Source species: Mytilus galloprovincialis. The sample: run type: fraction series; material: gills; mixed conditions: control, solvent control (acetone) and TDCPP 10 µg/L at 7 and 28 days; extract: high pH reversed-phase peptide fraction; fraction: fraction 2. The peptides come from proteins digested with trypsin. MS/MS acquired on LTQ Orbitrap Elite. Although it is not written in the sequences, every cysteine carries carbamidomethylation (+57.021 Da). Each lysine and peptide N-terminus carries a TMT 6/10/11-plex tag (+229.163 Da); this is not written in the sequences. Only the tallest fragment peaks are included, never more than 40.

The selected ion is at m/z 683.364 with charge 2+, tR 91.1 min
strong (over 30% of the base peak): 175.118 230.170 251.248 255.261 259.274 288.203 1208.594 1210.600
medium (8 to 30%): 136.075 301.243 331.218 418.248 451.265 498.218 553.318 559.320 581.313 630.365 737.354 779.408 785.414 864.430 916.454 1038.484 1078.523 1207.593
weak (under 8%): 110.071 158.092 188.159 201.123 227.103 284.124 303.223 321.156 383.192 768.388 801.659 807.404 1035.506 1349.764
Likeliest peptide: TSYPEGVDIR
Estimated probability: 99%
Modifications: only the fixed ones; Formula: C57[13C]4H97N14[15N]O20; Calculated monoisotopic mass: 1364.7139 Da; Protein: Lysophospholipase III (MGAL_10B048861, A0A8B6FFE2); Location: 91-100; Order taken from the database: P4-E5, V7-D8
Interpreted peaks: 288.203 [y2]; 175.118 [y1]; 230.170 [cleaved tag]; 581.313 [b3]; 1078.523 [b8]; 553.318 [a3]; 864.430 [b6]; 418.248 [b2]; 785.414 [y7]; 136.075 [imm Y]; 559.320 [y5]; 498.218 [int(PEGVD)]; 331.218 [b1]; 779.408 [a5]; 227.103 [int(PE)]; 303.223 [a1]; 1035.506 [y9]; 158.092 [y1-NH3]; 383.192 [int(PEGV)]; 807.404 [b5]; 768.388 [y7-NH3]; 284.124 [int(PEG)]